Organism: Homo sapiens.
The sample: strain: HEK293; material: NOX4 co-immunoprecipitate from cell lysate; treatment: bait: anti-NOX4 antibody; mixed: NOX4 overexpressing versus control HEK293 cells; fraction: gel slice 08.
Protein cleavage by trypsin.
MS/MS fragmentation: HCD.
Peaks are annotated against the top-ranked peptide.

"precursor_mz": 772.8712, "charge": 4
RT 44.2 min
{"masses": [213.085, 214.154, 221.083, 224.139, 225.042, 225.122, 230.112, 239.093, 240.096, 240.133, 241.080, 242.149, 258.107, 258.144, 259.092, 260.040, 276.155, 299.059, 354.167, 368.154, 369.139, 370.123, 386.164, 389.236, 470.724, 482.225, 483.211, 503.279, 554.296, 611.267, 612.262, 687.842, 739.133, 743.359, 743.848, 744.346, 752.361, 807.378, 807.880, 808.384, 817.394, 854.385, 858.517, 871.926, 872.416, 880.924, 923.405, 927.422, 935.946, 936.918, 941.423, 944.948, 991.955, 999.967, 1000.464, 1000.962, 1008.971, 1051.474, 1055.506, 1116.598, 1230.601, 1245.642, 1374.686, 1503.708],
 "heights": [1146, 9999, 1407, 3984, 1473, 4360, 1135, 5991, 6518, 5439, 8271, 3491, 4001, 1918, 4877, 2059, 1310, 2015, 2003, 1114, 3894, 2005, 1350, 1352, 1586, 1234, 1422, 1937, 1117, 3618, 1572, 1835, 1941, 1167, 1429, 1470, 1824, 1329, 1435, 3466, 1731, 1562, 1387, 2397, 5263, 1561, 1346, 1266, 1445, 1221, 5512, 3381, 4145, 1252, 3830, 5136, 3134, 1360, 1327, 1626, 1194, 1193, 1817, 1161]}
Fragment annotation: 214.154: a2, 224.139: b2-18, 225.122: b2-17, 230.112: internal-QE-28, 240.096: internal-QE-18, 241.080: internal-EE-18, 242.149: b2, 258.107: internal-QE, 258.144: y2-18, 259.092: internal-EE, 276.155: y2, 354.167: b3-17, 368.154: internal-QEQ-18, 386.164: internal-QEQ, 389.236: y3, 470.724: b8-18^2, 482.225: b4-18, 483.211: b4-17, 503.279: y4, 611.267: b5-18, 612.262: b5-17, 687.842: y11^2, 743.359: y12-18^2, 743.848: y12-17^2, 744.346: y12-17^2 M+1, 752.361: y12^2, 807.378: y13-18^2, 807.880: y13-17^2, 808.384: y13-17^2 M+1, 854.385: b7-17, 858.517: y7, 871.926: y14-17^2, 935.946: y15-18^2, 941.423: b8-17, 944.948: y15^2, 999.967: y16-18^2, 1000.464: y16-17^2, 1000.962: y16-17^2 M+1, 1008.971: y16^2, 1116.598: y9, 1245.642: y10, 1374.686: y11, 1503.708: y12
Call: QLEEEKNSLQEQQEEEEEARKNLEK isolated at M+1
Match confidence: 0.90
Not ruled out: none found
PTMs: none | Formula: C126H207N37O53 | Calculated monoisotopic mass: 3086.4640 Da | Share of listed intensity explained: 70% | Bond coverage: 11 of 24 | Organism: Homo sapiens